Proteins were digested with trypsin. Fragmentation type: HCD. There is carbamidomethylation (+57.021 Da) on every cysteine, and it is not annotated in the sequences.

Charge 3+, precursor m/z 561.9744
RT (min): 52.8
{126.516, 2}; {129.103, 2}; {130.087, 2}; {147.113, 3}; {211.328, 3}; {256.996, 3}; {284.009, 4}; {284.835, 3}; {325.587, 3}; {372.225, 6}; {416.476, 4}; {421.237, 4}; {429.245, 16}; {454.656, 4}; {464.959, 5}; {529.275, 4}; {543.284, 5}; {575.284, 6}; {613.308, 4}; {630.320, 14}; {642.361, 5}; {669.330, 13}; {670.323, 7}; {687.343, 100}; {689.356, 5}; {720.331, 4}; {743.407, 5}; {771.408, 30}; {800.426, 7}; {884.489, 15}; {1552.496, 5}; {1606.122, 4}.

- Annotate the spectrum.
  y1	147.113
y3	372.225
y4	429.245
y5	543.284
y6	630.320
y7	687.343
y8	800.426
b7	642.361
b8	771.408
b9	884.489
y1-18	129.103
y1-17	130.087
y7-18	669.330
y7-17	670.323
a8	743.407
internal PVGGFA	529.275

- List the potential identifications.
  LPVGGFAELIGSNGPQK (confident)

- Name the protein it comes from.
  NEDD4-like E3 ubiquitin-protein ligase WWP2 (WWP2, O00308), residues 804 to 820.

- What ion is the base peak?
  Identity of m/z 687.343: y7 - the last 7 residues (GSNGPQK), charge 1+.

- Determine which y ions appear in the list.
  y1, y3, y4, y5, y6, y7 and y8.